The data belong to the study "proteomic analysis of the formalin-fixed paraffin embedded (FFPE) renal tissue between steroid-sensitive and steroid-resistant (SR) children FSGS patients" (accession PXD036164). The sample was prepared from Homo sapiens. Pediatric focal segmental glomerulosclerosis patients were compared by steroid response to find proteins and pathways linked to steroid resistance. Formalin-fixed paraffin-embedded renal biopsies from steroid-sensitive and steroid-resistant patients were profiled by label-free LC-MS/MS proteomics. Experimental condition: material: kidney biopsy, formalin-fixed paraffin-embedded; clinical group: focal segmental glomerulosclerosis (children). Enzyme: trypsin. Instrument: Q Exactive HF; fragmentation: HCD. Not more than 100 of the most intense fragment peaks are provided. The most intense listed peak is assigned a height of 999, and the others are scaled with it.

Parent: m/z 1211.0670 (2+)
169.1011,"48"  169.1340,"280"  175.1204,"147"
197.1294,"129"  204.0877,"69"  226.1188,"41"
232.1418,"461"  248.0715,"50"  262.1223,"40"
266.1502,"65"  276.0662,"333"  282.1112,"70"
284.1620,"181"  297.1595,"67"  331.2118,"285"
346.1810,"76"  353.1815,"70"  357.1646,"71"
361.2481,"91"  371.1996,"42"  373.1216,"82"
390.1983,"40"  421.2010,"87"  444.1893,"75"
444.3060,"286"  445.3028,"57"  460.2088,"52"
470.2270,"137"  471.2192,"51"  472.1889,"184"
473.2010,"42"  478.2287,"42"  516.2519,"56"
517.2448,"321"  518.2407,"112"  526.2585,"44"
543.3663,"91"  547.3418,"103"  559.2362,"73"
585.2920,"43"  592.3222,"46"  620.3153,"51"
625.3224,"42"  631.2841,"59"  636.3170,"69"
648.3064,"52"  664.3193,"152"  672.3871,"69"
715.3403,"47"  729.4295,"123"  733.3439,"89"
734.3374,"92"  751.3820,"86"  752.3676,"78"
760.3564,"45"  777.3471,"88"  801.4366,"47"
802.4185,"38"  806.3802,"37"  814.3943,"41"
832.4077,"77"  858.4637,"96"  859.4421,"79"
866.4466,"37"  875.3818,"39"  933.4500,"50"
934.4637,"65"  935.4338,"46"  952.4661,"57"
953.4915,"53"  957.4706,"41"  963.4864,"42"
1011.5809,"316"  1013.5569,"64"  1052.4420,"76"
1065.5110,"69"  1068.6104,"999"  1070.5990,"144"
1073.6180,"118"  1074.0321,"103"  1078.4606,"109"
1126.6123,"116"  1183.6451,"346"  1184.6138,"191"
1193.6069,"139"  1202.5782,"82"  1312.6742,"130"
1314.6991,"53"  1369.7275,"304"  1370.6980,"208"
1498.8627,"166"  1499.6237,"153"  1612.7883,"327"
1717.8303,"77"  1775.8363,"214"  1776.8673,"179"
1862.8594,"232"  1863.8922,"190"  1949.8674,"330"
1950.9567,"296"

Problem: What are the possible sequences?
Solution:
1. DC(+57.02)PVSSYNEWDPLEE(+57.02)VIVGR, probability 0.90

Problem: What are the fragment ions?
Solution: y1 (175.1204); y2 (232.1418); a2 (248.0715); int(PVS-H2O) (266.1502); b2 (276.0662); int(PVS) (284.1620); y3 (331.2118); b3 (373.1216); b4 (472.1889); y5 (543.3663); y10²⁺ (592.3222); int(PLEE(+57.02)V) (625.3224); int(PVSSYN) (648.3064); y6 (729.4295); y7 (858.4637); y9 (1068.6104); y10 (1183.6451); y11 (1369.7275); y13 (1612.7883); y14 (1775.8363)

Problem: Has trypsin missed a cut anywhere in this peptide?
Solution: Missed sites: 0.

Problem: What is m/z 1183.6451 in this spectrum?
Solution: Ion y10 is the peak at m/z 1183.6451: the last 10 residues (DPLEEVIVGR), charge 1+.